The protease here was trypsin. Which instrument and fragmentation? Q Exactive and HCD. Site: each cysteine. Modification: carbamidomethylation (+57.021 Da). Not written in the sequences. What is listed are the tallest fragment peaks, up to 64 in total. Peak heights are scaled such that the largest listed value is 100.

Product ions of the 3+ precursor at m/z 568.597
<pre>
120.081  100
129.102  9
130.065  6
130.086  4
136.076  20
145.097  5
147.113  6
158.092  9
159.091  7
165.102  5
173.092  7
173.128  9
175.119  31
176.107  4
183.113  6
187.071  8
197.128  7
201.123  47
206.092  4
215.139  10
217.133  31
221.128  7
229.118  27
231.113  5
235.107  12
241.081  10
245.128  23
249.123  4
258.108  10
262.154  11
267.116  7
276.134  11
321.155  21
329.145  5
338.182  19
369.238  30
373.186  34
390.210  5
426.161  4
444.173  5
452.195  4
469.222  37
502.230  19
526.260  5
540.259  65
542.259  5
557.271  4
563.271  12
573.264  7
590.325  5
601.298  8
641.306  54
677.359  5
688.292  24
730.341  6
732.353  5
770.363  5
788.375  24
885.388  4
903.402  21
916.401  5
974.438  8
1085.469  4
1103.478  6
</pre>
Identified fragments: 175.119 (y(1) +R), 338.182 (y(2) +Y), 469.222 (y(3) +M), 540.259 (y(4) +A), 641.306 (y(5) +T), 321.155 (y(5) 2+), 788.375 (y(6) +F), 903.402 (y(7) +D), 974.438 (y(8) +A), 1103.478 (y(9) +E), 229.118 (b(2) +VE), 601.298 (b(5) +PFQ), 730.341 (b(6) +E), 916.401 (b(8) +AD), 158.092 (y(1)-NH3), 452.195 (y(3)-NH3), 770.363 (y(6)-H2O), 885.388 (y(7)-H2O), 1085.469 (y(9)-H2O), 201.123 (a(2)), 145.097 (int(TA-CO)), 173.092 (int(TA)), 187.071 (int(AD)), 217.133 (int(PF-CO)), 221.128 (int(FT-CO)), 231.113 (int(FT-H2O)), 245.128 (int(PF)), 249.123 (int(FT)), 258.108 (int(QE)), 276.134 (int(FQ)), 329.145 (int(QEA)), 373.186 (int(PFQ)), 444.173 (int(QEAD)), 502.230 (int(EPFQ)), 573.264 (int(PFQEA)), 688.292 (int(PFQEAD)), 120.081 (imm F), 136.076 (imm Y)
Peptide candidates:
1. VEPFQEADFTAMYR 99%
Calculated mass: 1702.7661 Da; Explained intensity: 79%; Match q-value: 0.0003; Neutral mass: 1702.769 Da